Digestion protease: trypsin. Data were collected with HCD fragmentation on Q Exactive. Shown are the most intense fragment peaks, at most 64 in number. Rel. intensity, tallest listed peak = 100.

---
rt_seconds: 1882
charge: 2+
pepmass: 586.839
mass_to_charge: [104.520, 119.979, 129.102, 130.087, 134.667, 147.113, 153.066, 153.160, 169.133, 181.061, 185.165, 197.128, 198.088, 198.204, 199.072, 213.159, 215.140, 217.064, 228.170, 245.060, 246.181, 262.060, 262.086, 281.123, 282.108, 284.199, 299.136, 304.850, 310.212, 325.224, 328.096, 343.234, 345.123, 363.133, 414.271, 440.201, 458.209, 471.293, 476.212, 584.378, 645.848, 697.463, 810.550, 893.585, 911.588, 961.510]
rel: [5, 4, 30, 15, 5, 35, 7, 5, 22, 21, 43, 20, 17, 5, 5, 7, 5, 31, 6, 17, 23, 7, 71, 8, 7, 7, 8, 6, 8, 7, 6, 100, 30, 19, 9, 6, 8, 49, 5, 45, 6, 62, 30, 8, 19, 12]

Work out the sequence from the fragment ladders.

Neutral mass 1171.663 Da (precursor m/z 586.839, 2+).

We read the y series from the C-terminus, starting from water plus a proton (19.018):
y1 147.113: +128.095 = K
y2 246.181: +99.068 = V
y3 343.234: +97.053 = P
y4 414.271: +71.037 = A
y5 471.293: +57.022 = G
y6 584.378: +113.085 = L/I
y7 697.463: +113.085 = L/I
y8 810.550: +113.087 = L/I
y9 911.588: +101.038 = T
MH+ - last y ion: 261.08 = a gap, perhaps C(+57.02) + T, or M(+15.99) + N

The b ladder begins at 1.007 (a proton) and is read from the N-terminus:
b2 262.086: +261.079 = a gap, perhaps C(+57.02) + T, or M(+15.99) + N
b3 363.133: +101.047 = T

Partial sequence: [261.079]TLLLGAPVK. Each L may be isoleucine.

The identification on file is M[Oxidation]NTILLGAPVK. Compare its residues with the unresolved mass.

M[Oxidation]N weighs 261.078, for the gap of 261.079.
The whole peptide comes to 1171.663 Da, against 1171.663 measured.

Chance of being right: 0.99
Fragment matches: 129.10 -> y1-H2O, 130.09 -> y1-NH3, 147.11 -> y1, 169.13 -> int PV-CO, 197.13 -> int PV, 198.09 -> b2-CH4SO, 215.14 -> int TI, 228.17 -> y2-H2O, 245.06 -> b2-NH3, 246.18 -> y2, 262.09 -> b2, 284.20 -> int LLG, 299.14 -> b3-CH4SO, 325.22 -> y3-H2O, 343.23 -> y3, 345.12 -> b3-H2O, 363.13 -> b3, 414.27 -> y4, 458.21 -> b4-H2O, 471.29 -> y5, 584.38 -> y6, 697.46 -> y7, 810.55 -> y8, 893.59 -> y9-H2O, 911.59 -> y9